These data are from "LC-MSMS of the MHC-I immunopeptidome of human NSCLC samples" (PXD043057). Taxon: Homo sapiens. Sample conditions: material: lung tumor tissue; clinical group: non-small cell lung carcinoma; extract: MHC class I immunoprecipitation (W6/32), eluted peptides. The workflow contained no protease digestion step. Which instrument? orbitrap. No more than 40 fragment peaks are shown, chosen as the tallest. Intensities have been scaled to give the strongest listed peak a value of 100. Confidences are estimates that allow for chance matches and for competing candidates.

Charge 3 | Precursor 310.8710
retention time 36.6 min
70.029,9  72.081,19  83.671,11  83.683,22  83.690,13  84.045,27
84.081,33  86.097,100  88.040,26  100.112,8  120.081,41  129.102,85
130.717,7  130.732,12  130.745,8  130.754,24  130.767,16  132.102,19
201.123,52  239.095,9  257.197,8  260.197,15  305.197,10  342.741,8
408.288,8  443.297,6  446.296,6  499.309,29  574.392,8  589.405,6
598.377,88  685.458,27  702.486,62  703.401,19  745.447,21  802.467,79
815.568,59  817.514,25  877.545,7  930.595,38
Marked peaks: 72.081 -> imm. V, 84.081 -> imm. K-17, 86.097 -> imm. L/I, 88.040 -> a1, 132.102 -> y1, 201.123 -> a2, 260.197 -> y2, 305.197 -> prec-17^3, 342.741 -> y6-18^2, 408.288 -> y7^2, 443.297 -> KKSV internal, 446.296 -> y4, 574.392 -> y5, 685.458 -> y6-17, 702.486 -> y6, 815.568 -> y7, 930.595 -> prec
Candidates:
1. DIKKSVKL - 99%
Formula: C42H79N11O12 | Calculated mass: 929.5910 Da | Share of listed intensity explained: 46% | Bond coverage: 6 of 7 | From protein: Zinc finger protein Rlf (RLF, Q13129) | Protein's organism: Homo sapiens | Residues whose order the peaks leave open: S5-V6